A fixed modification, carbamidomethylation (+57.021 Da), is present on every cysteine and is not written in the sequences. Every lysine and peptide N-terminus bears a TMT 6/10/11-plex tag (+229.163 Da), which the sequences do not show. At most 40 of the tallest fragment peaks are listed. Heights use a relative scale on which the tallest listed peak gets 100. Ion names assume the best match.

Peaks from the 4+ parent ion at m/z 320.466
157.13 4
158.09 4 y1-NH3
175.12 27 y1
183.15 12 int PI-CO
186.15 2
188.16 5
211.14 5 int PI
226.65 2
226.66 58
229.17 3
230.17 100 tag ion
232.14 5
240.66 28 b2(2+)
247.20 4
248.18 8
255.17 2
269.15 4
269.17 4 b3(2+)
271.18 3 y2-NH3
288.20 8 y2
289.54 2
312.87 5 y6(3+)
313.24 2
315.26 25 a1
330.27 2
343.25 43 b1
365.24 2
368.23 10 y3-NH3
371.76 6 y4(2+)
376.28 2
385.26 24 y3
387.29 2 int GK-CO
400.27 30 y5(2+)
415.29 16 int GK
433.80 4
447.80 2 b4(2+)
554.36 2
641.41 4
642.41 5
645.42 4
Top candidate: LHGKPIR
Posterior probability: 99%
Competing matches: nothing close
Modified residues: only the fixed ones
Chemical formula: C53[13C]8H105N15[15N]2O12
Monoisotopic mass: 1277.8338 Da
Share of listed intensity explained: 74%
Backbone bonds with an ion: 6 of 6
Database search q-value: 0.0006
Protein: Polypyrimidine tract-binding protein 1 (PTBP1, P26599)
Protein positions: 425-431
Species: Homo sapiens
Order not fixed by the main ion series: none

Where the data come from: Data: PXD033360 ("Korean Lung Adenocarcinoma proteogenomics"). The origin of the sample is Homo sapiens. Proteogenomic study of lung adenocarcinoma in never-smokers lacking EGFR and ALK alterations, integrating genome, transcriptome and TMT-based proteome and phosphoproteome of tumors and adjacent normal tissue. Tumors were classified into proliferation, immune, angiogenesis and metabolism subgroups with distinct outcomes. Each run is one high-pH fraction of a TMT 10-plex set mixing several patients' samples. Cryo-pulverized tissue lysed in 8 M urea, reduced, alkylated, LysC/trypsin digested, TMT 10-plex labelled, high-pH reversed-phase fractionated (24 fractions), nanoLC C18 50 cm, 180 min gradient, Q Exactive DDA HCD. Conditions of this sample: material: lung tissue; clinical group: never-smoker lung adenocarcinoma without EGFR or ALK alteration; extract: tryptic peptides, high-pH reversed-phase fraction, global proteome; fraction: 23. Protein digestion was performed with trypsin. Fragmentation was carried out by HCD, with Q Exactive as the instrument.